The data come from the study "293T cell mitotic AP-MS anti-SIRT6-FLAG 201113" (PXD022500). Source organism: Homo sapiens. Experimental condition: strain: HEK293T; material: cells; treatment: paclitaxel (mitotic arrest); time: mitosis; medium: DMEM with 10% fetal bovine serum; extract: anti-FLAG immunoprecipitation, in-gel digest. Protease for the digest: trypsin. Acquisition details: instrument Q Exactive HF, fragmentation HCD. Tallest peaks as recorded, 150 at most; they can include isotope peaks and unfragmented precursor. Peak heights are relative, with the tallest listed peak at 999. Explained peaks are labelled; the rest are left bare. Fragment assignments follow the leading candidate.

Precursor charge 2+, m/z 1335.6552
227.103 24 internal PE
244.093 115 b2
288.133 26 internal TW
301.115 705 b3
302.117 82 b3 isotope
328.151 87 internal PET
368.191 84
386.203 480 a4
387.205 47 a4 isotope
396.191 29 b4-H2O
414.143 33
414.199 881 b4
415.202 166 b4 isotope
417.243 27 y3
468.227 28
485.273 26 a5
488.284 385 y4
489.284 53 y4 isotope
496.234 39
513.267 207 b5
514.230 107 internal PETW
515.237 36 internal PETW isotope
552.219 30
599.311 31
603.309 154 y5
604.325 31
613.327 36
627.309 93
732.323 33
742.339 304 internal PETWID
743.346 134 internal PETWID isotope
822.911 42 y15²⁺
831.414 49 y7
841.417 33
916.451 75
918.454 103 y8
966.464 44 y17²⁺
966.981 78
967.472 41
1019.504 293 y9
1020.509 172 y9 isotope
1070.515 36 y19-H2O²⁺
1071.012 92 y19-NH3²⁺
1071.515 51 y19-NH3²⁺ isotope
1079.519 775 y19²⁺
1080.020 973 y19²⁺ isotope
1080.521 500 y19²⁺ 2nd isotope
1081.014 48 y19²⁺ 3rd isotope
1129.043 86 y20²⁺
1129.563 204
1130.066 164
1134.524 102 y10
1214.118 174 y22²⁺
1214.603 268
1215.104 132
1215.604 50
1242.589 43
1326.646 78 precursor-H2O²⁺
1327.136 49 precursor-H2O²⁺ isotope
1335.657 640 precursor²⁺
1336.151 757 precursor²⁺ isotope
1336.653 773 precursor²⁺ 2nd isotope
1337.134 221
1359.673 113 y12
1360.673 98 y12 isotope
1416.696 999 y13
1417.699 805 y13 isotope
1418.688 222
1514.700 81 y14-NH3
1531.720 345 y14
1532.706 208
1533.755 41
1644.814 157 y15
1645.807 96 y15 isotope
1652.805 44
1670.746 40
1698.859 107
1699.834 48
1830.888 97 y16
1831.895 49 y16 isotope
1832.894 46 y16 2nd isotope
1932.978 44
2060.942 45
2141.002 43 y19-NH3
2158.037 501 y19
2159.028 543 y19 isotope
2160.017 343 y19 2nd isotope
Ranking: {"[Carbamidomethyl]-ADGIVPETWIDGPKDTSVEDALER": 0.65, "AD[Carbamidomethyl]GIVPETWIDGPKDTSVEDALER": 0.05}
Localization is not certain.
Precursor neutral mass: 2669.296 Da